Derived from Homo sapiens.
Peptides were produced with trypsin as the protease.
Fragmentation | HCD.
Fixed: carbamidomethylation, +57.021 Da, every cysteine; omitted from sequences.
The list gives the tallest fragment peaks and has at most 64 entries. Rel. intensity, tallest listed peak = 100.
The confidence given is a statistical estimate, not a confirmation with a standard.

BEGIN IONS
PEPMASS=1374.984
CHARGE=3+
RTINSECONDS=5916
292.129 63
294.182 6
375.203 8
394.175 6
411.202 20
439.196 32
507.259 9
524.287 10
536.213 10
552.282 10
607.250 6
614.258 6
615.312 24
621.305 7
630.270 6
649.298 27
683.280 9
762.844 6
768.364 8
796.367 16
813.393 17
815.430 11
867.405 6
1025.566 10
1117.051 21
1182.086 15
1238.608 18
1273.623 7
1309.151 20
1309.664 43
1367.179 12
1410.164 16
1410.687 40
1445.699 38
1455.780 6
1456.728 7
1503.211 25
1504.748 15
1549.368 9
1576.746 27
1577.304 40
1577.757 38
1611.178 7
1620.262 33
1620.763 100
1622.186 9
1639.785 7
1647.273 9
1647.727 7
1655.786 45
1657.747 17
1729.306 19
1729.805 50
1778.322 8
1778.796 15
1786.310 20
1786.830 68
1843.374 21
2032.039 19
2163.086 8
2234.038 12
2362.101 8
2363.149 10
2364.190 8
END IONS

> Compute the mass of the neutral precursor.
Computed: 4121.930 Da. Method: (m/z − 1.00728) × 3.

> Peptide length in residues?
37 residues in total.

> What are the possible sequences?
GYAFINFASFDASDAAIEAMNGQYLCNRPITVSYAFK (confidence 99%)

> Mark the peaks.
y29++ isotope 1620.76, b3 292.13, y31++ isotope 1729.81, y30++ 1655.79, y23++ isotope 1309.66, y26++ 1445.70, y29++ 1620.26, b4 439.20, b6-NH3 649.30, y28++ 1576.75, y27++ 1503.21, y5 615.31, y19++ 1117.05, a4 411.20, y23++ 1309.15, y31++ 1729.31, b7 813.39, b7-NH3 796.37, y7 815.43, b5 552.28, a5 524.29, y9 1025.57, y30-NH3++ 1647.27, internal FIN 375.20, y22++ 1273.62, y2 294.18, b8-NH3 867.41

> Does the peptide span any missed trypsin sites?
There are none.